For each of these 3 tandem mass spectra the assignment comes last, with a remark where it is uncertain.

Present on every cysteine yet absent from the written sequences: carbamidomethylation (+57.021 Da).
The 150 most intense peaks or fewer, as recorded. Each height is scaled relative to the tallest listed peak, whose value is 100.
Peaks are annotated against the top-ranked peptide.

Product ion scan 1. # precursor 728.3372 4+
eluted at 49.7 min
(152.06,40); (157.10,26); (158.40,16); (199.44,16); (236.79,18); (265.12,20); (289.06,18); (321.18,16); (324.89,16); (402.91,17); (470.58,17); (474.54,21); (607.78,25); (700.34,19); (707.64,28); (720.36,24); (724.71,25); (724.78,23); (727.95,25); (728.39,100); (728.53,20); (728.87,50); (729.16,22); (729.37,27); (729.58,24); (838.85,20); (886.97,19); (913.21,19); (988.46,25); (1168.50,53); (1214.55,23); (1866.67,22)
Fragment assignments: 1214.55 is y10 | 607.78 is y10^2+ | 1168.50 is b20^2+
Proposed sequence: LPTLVPVTHAMMCMNCGCDFSLTVR
Certainty: about even

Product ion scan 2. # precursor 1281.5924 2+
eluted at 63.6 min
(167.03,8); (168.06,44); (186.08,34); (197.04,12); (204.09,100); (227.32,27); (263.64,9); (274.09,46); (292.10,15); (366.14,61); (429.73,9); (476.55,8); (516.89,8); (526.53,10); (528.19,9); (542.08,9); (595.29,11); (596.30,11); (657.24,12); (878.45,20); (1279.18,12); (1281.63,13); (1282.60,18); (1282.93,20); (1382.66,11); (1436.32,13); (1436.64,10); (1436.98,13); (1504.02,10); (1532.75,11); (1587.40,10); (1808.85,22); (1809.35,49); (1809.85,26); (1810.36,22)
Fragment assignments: 1808.85 is y14 | 1382.66 is b12 | 1809.85 is y14 M+1
Proposed sequence: AGPYSMFCKLLNMWKDSCTPR
Certainty: about even

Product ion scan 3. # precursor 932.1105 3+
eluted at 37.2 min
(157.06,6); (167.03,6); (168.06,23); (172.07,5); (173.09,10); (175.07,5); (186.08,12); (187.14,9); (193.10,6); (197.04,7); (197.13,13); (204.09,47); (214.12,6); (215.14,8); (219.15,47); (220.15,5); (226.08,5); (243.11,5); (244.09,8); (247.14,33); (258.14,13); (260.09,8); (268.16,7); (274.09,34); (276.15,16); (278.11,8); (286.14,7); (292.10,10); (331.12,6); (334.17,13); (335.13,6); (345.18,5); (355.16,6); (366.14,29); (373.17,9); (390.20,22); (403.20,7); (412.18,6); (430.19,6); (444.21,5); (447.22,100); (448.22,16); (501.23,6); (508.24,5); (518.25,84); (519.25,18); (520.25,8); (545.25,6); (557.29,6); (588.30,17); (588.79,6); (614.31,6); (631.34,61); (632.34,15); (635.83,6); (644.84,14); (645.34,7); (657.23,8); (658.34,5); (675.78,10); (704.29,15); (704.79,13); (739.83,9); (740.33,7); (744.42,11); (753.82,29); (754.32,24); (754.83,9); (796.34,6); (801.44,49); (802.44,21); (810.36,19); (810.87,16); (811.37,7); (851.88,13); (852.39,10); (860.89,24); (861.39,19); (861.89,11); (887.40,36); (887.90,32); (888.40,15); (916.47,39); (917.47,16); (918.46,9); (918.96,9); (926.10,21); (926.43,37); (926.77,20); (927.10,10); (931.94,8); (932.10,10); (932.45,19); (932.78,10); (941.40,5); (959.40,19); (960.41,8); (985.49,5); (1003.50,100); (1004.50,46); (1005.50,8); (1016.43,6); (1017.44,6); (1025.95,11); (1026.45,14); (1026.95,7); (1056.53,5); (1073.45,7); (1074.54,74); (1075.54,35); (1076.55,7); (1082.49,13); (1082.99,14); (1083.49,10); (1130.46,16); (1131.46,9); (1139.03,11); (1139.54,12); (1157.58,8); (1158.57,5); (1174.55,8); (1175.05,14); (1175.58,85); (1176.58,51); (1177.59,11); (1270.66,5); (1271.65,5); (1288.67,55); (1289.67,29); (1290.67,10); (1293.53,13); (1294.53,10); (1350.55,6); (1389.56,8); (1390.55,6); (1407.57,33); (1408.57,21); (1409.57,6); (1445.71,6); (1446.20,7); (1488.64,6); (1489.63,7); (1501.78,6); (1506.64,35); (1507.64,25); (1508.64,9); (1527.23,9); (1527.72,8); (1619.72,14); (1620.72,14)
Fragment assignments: no assignments
Proposed sequence: unidentified

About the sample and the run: The proteins had been digested by trypsin. Fragmented using HCD.